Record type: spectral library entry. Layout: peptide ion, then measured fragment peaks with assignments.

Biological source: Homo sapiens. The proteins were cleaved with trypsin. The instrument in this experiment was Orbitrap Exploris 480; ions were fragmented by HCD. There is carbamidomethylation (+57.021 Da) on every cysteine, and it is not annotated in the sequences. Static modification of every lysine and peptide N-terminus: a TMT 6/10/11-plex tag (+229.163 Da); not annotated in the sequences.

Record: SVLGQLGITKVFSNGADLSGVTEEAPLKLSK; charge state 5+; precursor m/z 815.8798
m/z 120.08 intensité 54 (imm. F)
m/z 136.08 intensité 10
m/z 229.12 intensité 9 (internal-DL)
m/z 230.17 intensité 52 (cleaved tag)
m/z 284.12 intensité 18
m/z 369.21 intensité 12
m/z 376.28 intensité 47 (y1)
m/z 463.31 intensité 59 (y2)
m/z 529.35 intensité 11 (b3)
m/z 572.40 intensité 49 (y6^2)
m/z 574.33 intensité 11
m/z 592.35 intensité 100
m/z 607.92 intensité 15 (y7^2)
m/z 672.44 intensité 20 (y8^2)
m/z 691.42 intensité 30
m/z 714.43 intensité 19 (b5)
m/z 728.47 intensité 15 (b10^2)
m/z 728.97 intensité 17 (b10^2 iso1)
m/z 736.96 intensité 18 (y9^2)
m/z 778.00 intensité 23 (b11^2)
m/z 787.48 intensité 45 (y10^2)
m/z 801.11 intensité 14
m/z 801.48 intensité 14
m/z 802.00 intensité 13
m/z 803.81 intensité 14
m/z 806.51 intensité 47
m/z 807.01 intensité 51
m/z 838.49 intensité 16
m/z 851.54 intensité 16 (b12^2)
m/z 865.52 intensité 16 (y12^2)
m/z 884.54 intensité 15 (b7)
m/z 909.04 intensité 15 (y13^2)
m/z 952.06 intensité 8 (b14^2)
m/z 953.51 intensité 11
m/z 1016.11 intensité 9 (b16^2)
m/z 1024.56 intensité 8
m/z 1046.65 intensité 9
m/z 1073.63 intensité 29 (b17^2)
m/z 1074.11 intensité 36
m/z 1202.20 intensité 9 (b20^2)
Estimated confidence: secure, 99%